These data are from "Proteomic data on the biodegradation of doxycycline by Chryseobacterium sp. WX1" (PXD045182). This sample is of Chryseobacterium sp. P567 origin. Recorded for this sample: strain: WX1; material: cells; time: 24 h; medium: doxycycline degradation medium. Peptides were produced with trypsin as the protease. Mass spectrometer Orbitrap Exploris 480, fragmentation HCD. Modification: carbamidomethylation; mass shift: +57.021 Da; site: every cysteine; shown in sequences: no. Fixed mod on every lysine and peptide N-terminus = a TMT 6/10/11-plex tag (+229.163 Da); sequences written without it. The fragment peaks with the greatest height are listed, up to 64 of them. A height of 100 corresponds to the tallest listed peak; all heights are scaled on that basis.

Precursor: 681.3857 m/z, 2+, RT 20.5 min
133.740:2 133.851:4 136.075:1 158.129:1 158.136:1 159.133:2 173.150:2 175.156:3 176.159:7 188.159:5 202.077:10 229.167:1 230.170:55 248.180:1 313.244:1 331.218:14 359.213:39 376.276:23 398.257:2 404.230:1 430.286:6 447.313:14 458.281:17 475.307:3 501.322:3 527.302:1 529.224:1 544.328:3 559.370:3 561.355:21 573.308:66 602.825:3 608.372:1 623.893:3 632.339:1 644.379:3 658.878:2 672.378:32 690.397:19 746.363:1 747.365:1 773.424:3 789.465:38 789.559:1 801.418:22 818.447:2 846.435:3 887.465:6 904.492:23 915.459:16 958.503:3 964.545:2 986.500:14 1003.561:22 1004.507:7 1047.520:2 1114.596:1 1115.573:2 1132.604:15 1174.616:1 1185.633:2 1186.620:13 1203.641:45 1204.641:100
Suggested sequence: EVDVENAK (confident, 99%)
Modified residues: only the fixed ones
Molecular formula: C53[13C]8H102N12[15N]2O20
Theoretical neutral mass: 1360.7604 Da
Precursor error: -2.6 ppm
Bond coverage: 7 of 7
Observed mass: 1360.757 Da
Residues whose order the peaks leave open: none
Fragment assignments:
133.740 2 ?
133.851 4 ?
136.075 1 ?
158.129 1 ?
158.136 1 ?
159.133 2 ?
173.150 2 ?
175.156 3 ?
176.159 7 ?
188.159 5 ?
202.077 10 ?
229.167 1 ?
230.170 55 whole tag
248.180 1 ?
313.244 1 ?
331.218 14 a1
359.213 39 b1
376.276 23 y1
398.257 2 ?
404.230 1 ?
430.286 6 a2
447.313 14 y2
458.281 17 b2
475.307 3 ?
501.322 3 ?
527.302 1 ?
529.224 1 ?
544.328 3 y3-NH3
559.370 3 ?
561.355 21 y3
573.308 66 b3
602.825 3 ?
608.372 1 ?
623.893 3 ?
632.339 1 ?
644.379 3 a4
658.878 2 ?
672.378 32 b4
690.397 19 y4
746.363 1 ?
747.365 1 ?
773.424 3 a5
789.465 38 y5
789.559 1 ?
801.418 22 b5
818.447 2 ?
846.435 3 ?
887.465 6 y6-NH3
904.492 23 y6
915.459 16 b6
958.503 3 a7
964.545 2 ?
986.500 14 b7
1003.561 22 y7
1004.507 7 ?
1047.520 2 ?
1114.596 1 ?
1115.573 2 ?
1132.604 15 ?
1174.616 1 ?
1185.633 2 ?
1186.620 13 ?
1203.641 45 ?
1204.641 100 ?